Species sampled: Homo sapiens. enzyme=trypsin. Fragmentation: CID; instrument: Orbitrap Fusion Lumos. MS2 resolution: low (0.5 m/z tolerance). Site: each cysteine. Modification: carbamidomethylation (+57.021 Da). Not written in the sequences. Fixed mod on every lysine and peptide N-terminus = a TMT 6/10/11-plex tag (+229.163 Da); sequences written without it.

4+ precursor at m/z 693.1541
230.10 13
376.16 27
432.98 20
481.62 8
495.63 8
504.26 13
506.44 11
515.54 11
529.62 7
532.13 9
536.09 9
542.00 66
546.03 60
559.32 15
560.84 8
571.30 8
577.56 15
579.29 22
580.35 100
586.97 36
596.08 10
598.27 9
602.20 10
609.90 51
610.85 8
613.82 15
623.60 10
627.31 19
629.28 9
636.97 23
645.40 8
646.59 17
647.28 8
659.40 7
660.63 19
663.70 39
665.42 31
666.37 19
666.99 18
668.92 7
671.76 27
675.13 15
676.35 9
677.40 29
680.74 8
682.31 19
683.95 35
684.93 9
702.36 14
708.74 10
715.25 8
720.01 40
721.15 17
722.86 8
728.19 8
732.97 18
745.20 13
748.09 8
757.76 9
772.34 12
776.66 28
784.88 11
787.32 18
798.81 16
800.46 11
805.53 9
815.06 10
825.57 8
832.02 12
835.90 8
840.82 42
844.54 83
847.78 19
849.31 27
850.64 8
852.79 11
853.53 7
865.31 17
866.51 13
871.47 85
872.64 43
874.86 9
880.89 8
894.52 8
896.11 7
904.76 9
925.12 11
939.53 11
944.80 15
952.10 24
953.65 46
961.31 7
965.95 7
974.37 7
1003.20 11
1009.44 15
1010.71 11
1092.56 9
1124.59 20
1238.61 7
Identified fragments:
m/z 376.16: y1 +K
m/z 542.00: y5 2+
m/z 663.70: y7 2+ +QD
m/z 720.01: y8 2+ +L
m/z 776.66: y9 2+ +L
m/z 840.82: y10 2+ +Q
m/z 560.84: y10 3+
m/z 1010.71: y13 2+ +NPE
m/z 432.98: b3 2+ +KYN
m/z 961.31: b4 +P
m/z 546.03: b5 2+ +E
m/z 609.90: b6 2+ +Q
m/z 722.86: b8 2+ +LL
m/z 844.54: b10 2+ +QD
m/z 896.11: y11-H2O 2+
m/z 559.32: a1
m/z 953.65: y4 or y12 2+
Hits:
1. KYNPEQLLQDEGYKK (prob. 99%)
PTMs: only the fixed ones
Chemical formula: C115[13C]16H209N25[15N]4O35
Calculated mass: 2768.5884 Da
Precursor error: -0.4 ppm
Intensity explained: 30%
Measured neutral mass: 2768.587 Da
Order not shown by the fragments: K1-Y2, Q9-D10, E11-K14